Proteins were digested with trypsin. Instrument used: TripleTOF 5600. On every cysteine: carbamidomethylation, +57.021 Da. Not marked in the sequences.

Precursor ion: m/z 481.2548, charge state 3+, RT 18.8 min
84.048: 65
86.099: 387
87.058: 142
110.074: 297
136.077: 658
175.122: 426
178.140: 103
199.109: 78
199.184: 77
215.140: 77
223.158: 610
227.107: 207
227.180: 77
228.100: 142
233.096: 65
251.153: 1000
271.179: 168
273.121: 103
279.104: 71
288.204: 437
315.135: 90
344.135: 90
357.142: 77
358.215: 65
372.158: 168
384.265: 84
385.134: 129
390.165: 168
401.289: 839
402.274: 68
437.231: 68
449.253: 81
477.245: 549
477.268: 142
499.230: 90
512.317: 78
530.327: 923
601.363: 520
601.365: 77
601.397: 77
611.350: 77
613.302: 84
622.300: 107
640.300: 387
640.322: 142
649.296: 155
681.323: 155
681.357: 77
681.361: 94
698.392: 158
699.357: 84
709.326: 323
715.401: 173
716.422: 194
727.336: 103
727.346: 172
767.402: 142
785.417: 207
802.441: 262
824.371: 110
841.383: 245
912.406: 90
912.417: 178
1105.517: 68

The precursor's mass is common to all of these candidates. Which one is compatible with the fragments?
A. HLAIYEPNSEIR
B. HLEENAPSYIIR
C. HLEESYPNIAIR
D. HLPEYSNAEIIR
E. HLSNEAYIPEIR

It is D, HLPEYSNAEIIR.

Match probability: 90%
Labelled peaks: 86.099 immonium L/I | 136.077 immonium Y | 175.122 y1 | 223.158 a2 | 251.153 b2 | 271.179 y2-NH3 | 273.121 SNA internal | 288.204 y2 | 358.215 y6++ | 372.158 PEY-H2O internal | 384.265 y3-NH3 | 390.165 PEY internal | 401.289 y3 | 449.253 a4 | 477.245 b4 | 512.317 y4-H2O | 530.327 y4 | 601.365 y5 | 622.300 b5-H2O | 640.300 b5 | 698.392 y6-NH3 | 709.326 b6-H2O | 715.401 y6 | 727.336 b6 | 785.417 y7-NH3 | 802.441 y7 | 824.371 b7-NH3 | 841.383 b7 | 912.417 b8